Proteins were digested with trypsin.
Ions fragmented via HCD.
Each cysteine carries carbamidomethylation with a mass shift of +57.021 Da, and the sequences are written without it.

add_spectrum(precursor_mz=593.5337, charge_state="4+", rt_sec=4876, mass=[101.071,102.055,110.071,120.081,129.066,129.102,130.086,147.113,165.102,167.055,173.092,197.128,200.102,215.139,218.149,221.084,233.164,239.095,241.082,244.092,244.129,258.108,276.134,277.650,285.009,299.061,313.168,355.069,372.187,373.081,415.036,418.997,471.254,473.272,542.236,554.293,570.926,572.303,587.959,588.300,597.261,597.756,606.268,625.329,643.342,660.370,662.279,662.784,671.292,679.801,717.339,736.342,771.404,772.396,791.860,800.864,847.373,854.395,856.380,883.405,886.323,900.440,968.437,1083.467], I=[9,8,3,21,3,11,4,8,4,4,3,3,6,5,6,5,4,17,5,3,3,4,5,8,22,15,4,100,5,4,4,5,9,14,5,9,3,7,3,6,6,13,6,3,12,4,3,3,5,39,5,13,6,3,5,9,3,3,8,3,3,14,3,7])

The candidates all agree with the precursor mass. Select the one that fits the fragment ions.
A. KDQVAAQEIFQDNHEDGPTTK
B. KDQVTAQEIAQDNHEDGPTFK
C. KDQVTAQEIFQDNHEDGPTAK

C, namely KDQVTAQEIFQDNHEDGPTAK. Matching the b and y ions to the spectrum gives 4 for A, 12 for B and 20 for C.

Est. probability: 99%
Ion assignments: immonium Q = 101.071; immonium E = 102.055; immonium H = 110.071; immonium F = 120.081; y1-H2O+ = 129.102; y1-NH3+ = 130.086; y1+ = 147.113; int. TA = 173.092; int. AQ = 200.102; y2+ = 218.149; int. DQ = 244.092; b2+ = 244.129; int. QE = 258.108; int. FQ = 276.134; b5-H2O++ = 277.650; b6-H2O++ = 313.168; b3+ = 372.187; b4+ = 471.254; y5+ = 473.272; y10++ = 542.236; b5-H2O+ = 554.293; b5+ = 572.303; y6+ = 588.300; y11-H2O++ = 597.261; y11-NH3++ = 597.756; y11++ = 606.268; b6-H2O+ = 625.329; b6+ = 643.342; y12-NH3++ = 671.292; y12++ = 679.801; y7+ = 717.339; y13++ = 736.342; b7+ = 771.404; y14-H2O++ = 791.860; y14++ = 800.864; y8+ = 854.395; y15-NH3++ = 856.380; b8-NH3+ = 883.405; b8+ = 900.440; y9+ = 968.437; y10+ = 1083.467